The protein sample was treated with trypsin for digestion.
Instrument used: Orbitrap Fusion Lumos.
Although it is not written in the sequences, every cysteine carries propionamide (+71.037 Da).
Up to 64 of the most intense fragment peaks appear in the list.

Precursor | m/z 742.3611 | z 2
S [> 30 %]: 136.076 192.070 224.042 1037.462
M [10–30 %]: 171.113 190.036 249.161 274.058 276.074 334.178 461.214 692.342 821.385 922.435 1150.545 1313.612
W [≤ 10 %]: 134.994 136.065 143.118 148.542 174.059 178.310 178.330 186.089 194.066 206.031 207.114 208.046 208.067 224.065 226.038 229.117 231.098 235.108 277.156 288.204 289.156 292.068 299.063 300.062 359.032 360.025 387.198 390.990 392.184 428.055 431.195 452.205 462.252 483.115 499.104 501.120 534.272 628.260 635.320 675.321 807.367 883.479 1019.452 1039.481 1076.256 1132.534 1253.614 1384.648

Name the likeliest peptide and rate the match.
VAYIDTEGTFRPD (99%)

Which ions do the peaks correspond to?
231.10: y2+
387.20: y3+
534.27: y4+
635.32: y5+
692.34: y6+
821.39: y7+
922.44: y8+
1037.46: y9+
1150.55: y10+
1313.61: y11+
1384.65: y12+
171.11: b2+
334.18: b3+
1253.61: b11+
675.32: y6-NH3+
1019.45: y9-H2O+
1132.53: y10-H2O+
143.12: a2+
207.11: int. AY-CO
235.11: int. AY
249.16: int. YI-CO
277.16: int. YI
392.18: int. YID
462.25: int. GTFR
136.08: immonium Y

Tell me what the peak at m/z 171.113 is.
What appears at m/z 171.113 is b2+, namely the first 2 residues (VA), charge 1+.